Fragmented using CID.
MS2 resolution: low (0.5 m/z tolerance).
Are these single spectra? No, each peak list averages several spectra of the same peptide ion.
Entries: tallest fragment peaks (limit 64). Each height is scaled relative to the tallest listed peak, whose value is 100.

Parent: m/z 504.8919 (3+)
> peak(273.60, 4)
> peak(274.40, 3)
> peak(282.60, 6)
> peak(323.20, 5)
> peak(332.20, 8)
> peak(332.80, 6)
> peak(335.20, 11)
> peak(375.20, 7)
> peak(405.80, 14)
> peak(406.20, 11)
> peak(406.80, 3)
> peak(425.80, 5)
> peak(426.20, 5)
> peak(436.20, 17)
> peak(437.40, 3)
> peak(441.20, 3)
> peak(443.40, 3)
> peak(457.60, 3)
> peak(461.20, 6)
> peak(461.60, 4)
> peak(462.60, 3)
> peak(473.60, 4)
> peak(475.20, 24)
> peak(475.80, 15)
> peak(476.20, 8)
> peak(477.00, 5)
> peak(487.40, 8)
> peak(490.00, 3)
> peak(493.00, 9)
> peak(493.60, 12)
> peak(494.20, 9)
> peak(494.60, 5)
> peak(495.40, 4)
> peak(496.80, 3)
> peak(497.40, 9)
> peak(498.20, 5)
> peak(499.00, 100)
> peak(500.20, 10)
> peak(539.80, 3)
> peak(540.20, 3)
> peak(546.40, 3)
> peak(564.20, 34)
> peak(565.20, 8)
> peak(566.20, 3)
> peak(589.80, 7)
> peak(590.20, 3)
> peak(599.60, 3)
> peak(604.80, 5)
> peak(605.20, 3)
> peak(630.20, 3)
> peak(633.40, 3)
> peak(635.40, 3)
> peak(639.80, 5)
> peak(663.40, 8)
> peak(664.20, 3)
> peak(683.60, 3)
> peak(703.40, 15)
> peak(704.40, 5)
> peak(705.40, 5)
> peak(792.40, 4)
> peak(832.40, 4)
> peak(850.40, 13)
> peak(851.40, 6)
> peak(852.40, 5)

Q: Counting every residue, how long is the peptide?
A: It has 12 residues.

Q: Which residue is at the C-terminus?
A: R = arginine.

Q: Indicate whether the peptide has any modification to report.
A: Yes, specifically carbamidomethylation on C11.

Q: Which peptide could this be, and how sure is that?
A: MSSYAYFVQTC[+57.0215]R
Probability correct: 0.99

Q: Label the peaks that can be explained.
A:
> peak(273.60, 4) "unknown"
> peak(274.40, 3) "unknown"
> peak(282.60, 6) "unknown"
> peak(323.20, 5) "unknown"
> peak(332.20, 8) "y5^2"
> peak(332.80, 6) "unknown"
> peak(335.20, 11) "y2"
> peak(375.20, 7) "unknown"
> peak(405.80, 14) "y6^2"
> peak(406.20, 11) "unknown"
> peak(406.80, 3) "unknown"
> peak(425.80, 5) "unknown"
> peak(426.20, 5) "unknown"
> peak(436.20, 17) "y3"
> peak(437.40, 3) "y3 isotope"
> peak(441.20, 3) "unknown"
> peak(443.40, 3) "unknown"
> peak(457.60, 3) "unknown"
> peak(461.20, 6) "unknown"
> peak(461.60, 4) "unknown"
> peak(462.60, 3) "unknown"
> peak(473.60, 4) "unknown"
> peak(475.20, 24) "b8^2"
> peak(475.80, 15) "unknown"
> peak(476.20, 8) "unknown"
> peak(477.00, 5) "unknown"
> peak(487.40, 8) "unknown"
> peak(490.00, 3) "unknown"
> peak(493.00, 9) "unknown"
> peak(493.60, 12) "unknown"
> peak(494.20, 9) "unknown"
> peak(494.60, 5) "unknown"
> peak(495.40, 4) "unknown"
> peak(496.80, 3) "unknown"
> peak(497.40, 9) "unknown"
> peak(498.20, 5) "unknown"
> peak(499.00, 100) "prec-H2O^3"
> peak(500.20, 10) "unknown"
> peak(539.80, 3) "unknown"
> peak(540.20, 3) "b5"
> peak(546.40, 3) "unknown"
> peak(564.20, 34) "y4"
> peak(565.20, 8) "y4 isotope"
> peak(566.20, 3) "unknown"
> peak(589.80, 7) "unknown"
> peak(590.20, 3) "unknown"
> peak(599.60, 3) "unknown"
> peak(604.80, 5) "unknown"
> peak(605.20, 3) "unknown"
> peak(630.20, 3) "unknown"
> peak(633.40, 3) "unknown"
> peak(635.40, 3) "unknown"
> peak(639.80, 5) "unknown"
> peak(663.40, 8) "y5"
> peak(664.20, 3) "unknown"
> peak(683.60, 3) "unknown"
> peak(703.40, 15) "b6"
> peak(704.40, 5) "b6 isotope"
> peak(705.40, 5) "unknown"
> peak(792.40, 4) "unknown"
> peak(832.40, 4) "unknown"
> peak(850.40, 13) "b7"
> peak(851.40, 6) "b7 isotope"
> peak(852.40, 5) "unknown"

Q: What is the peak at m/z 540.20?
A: The annotation at m/z 540.20 is b5, which stands for the first 5 residues (MSSYA), charge 1+.